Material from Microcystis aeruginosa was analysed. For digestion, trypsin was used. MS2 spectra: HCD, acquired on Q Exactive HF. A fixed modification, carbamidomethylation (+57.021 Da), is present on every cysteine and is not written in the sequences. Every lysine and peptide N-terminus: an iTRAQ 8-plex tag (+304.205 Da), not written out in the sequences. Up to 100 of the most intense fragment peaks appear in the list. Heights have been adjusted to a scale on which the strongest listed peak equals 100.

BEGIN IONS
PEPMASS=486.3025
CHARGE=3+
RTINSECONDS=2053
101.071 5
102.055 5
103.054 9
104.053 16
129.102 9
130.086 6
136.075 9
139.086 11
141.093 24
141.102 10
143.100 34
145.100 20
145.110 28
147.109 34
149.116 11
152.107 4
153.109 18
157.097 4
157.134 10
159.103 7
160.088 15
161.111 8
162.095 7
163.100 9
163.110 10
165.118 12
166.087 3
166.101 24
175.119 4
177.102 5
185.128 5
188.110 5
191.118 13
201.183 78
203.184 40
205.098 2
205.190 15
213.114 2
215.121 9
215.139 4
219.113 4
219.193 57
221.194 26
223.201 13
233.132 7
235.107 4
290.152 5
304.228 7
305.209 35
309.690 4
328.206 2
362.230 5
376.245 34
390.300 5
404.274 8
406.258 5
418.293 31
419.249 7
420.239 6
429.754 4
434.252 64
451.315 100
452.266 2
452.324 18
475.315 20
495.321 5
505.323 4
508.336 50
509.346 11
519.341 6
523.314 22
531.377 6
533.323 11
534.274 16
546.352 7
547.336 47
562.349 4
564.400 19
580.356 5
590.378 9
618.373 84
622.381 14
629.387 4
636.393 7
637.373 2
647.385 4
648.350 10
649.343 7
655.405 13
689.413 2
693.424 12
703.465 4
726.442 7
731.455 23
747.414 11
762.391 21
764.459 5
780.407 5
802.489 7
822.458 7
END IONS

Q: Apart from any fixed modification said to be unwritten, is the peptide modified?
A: No, none to report.

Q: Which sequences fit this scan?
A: ELAIAFGK (99%)

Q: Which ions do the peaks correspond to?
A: 102.06 immonium E, 305.21 intact tag, 328.21 y3^2, 406.26 a1, 434.25 b1, 451.32 y1, 508.34 y2, 519.34 a2, 547.34 b2, 590.38 a3, 618.37 b3, 655.41 y3, 703.47 a4, 726.44 y4, 731.46 b4, 802.49 b5

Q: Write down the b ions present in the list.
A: b1, b2, b3, b4 and b5.

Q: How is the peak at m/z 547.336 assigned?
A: What appears at m/z 547.336 is b2, namely the first 2 residues (EL), charge 1+.